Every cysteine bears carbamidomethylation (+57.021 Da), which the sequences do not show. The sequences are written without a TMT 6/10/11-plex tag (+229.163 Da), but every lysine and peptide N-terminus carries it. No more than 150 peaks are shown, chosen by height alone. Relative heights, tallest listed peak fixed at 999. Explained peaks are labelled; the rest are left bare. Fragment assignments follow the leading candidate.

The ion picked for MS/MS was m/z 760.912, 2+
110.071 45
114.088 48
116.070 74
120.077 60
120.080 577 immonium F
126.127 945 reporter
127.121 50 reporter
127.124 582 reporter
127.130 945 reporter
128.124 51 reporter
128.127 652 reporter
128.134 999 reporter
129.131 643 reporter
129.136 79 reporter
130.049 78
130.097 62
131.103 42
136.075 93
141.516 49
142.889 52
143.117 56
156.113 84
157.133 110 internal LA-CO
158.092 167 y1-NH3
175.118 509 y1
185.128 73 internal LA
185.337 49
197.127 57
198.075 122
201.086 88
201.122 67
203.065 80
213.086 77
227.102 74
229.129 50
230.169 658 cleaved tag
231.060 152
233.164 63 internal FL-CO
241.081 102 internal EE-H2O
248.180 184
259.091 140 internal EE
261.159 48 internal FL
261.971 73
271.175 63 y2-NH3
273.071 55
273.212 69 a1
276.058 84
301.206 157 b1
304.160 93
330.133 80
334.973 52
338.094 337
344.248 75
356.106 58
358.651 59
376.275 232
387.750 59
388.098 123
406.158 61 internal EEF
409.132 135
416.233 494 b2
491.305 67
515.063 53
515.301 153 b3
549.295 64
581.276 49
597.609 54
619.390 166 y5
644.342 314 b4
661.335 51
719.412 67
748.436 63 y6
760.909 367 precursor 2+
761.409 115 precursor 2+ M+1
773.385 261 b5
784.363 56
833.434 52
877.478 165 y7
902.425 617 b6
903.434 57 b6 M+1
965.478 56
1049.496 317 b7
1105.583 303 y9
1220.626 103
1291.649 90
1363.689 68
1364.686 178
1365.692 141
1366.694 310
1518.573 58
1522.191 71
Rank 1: ADVEEEFLALR
Confidence: 99%
PTMs: only the fixed ones
Calculated mass: 1519.8085 Da
Cleavages seen: 8 of 10
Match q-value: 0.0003
Organism: Homo sapiens
Precursor neutral mass: 1519.809 Da
Residues whose order the peaks leave open: L8-L10

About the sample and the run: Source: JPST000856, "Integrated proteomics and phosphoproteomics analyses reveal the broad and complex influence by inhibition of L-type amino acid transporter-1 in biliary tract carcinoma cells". Organism of origin: Homo sapiens. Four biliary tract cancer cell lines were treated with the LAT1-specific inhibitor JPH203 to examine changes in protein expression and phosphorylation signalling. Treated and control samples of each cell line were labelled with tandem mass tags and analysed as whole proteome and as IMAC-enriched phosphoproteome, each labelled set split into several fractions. Sample details: strain: HuCCT1; material: biliary tract cancer cells; extract: whole proteome. The digesting enzyme was trypsin. What were the spectra measured on? Q Exactive.